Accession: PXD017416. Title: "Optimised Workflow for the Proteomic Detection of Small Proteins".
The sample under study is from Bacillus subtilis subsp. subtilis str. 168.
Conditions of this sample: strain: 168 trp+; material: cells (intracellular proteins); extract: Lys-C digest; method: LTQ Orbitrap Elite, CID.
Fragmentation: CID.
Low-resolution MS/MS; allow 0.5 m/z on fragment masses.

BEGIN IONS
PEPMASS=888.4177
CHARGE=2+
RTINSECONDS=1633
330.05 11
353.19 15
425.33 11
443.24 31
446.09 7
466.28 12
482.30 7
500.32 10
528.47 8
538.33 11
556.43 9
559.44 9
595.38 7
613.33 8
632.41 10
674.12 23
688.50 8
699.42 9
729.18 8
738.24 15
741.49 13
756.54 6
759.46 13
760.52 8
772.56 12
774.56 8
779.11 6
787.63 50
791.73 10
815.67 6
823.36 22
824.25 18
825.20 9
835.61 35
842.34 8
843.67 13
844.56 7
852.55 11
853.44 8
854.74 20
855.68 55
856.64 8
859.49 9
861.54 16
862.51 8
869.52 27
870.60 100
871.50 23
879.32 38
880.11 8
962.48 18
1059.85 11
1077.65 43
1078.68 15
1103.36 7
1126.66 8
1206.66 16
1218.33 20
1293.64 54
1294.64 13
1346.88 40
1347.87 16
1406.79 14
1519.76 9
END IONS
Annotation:
* 632.41 = y5+
* 861.54 = y7+
* 962.48 = y8+
* 1077.65 = y9+
* 1206.66 = y10+
* 1293.64 = y11+
* 1406.79 = y12+
* 1519.76 = y13+
* 699.42 = b6+
* 1126.66 = b10-H2O+
* 879.32 = precursor-H2O++
* 862.51 = y7+ M+1
* 1078.68 = y9+ M+1
* 1294.64 = y11+ M+1
Putative peptide: QQLLSEDTNDEDIQK - 0.99
Precursor error: -0.7 ppm | Intensity explained: 25% | Backbone bonds with an ion: 8 of 14 | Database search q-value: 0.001 | Source protein: ESX secretion system protein YukC (yukC, P71070) | Protein positions: 353-367 | Protein's organism: Bacillus subtilis | Measured neutral mass: 1774.821 Da